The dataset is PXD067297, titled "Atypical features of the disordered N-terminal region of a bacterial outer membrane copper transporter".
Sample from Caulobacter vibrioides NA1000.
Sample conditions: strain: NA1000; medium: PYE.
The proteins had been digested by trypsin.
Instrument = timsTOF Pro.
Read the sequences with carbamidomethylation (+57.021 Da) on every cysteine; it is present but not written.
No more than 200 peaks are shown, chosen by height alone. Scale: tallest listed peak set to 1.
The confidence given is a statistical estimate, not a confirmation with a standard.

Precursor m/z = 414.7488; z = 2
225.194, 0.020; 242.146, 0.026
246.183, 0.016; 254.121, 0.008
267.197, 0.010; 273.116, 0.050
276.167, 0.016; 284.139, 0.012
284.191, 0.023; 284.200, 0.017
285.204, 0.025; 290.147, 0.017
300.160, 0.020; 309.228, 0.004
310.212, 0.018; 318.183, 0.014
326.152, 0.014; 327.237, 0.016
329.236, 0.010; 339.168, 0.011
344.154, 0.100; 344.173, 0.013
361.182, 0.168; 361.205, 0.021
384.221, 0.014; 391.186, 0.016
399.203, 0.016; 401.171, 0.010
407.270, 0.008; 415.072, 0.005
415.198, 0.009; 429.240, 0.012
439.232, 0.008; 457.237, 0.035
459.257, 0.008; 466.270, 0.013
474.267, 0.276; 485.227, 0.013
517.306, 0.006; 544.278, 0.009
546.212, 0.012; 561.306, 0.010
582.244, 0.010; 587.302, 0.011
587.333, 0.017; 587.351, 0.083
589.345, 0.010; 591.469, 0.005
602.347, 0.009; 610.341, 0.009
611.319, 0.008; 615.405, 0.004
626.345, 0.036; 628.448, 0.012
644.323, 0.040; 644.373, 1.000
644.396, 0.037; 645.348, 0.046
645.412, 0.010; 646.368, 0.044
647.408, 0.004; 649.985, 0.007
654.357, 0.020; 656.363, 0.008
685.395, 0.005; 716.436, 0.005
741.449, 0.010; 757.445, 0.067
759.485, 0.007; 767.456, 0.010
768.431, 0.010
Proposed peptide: ALGLLADR, probability 99%
Mods: none | Elemental formula: C36H65N11O11 | Monoisotopic mass: 827.4865 Da | Error: -4.2 ppm | Backbone bonds with an ion: 6 of 7 | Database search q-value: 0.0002 | Protein match: Imidazolonepropionase (hutI, B8H2S2) | Precursor neutral mass: 827.483 Da
Marked peaks:
242.146	b3
273.116	y2-NH3
290.147	y2
344.154	y3-NH3
361.182	y3
457.237	y4-NH3
474.267	y4
587.351	y5
644.373	y6
757.445	y7